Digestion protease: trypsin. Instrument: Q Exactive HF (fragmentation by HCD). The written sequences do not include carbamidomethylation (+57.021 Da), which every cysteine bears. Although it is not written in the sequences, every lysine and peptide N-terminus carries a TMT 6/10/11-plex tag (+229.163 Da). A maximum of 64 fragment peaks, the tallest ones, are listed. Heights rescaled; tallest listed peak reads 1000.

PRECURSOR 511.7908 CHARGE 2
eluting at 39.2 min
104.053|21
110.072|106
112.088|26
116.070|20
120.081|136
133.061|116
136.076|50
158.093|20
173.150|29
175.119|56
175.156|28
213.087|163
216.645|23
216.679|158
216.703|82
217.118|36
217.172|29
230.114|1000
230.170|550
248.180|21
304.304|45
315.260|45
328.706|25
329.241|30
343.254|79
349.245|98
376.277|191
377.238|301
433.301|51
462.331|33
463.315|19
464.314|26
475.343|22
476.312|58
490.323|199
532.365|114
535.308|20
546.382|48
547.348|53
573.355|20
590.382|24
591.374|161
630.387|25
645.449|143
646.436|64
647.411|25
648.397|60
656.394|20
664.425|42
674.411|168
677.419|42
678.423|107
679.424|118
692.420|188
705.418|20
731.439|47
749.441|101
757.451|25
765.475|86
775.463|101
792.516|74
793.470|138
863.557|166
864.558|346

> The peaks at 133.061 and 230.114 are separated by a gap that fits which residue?
gap=97.053; residue=proline (P); residue mass=97.053

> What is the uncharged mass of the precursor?
Evaluating 2 × (m/z − 1.00728) gives 1021.567 Da.

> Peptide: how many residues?
The peptide has 7 residues.

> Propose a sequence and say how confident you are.
FLTTTPN - confident

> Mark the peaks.
mz,ion
120.081,imm F
133.061,y1
213.087,y2-NH3
230.114,y2
230.170,cleaved tag
349.245,a1
377.238,b1
462.331,a2
490.323,b2
573.355,b3-H2O
591.374,b3
664.425,a4
674.411,b4-H2O
692.420,b4
765.475,a5
775.463,b5-H2O
793.470,b5

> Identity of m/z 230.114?
m/z: 230.114 | Ion: y2 | Description: the last 2 residues (PN), charge 1+

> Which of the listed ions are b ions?
b1, b2, b3, b4 and b5.

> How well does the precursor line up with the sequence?
The computed m/z is 511.7896; the error is therefore +2.3 ppm.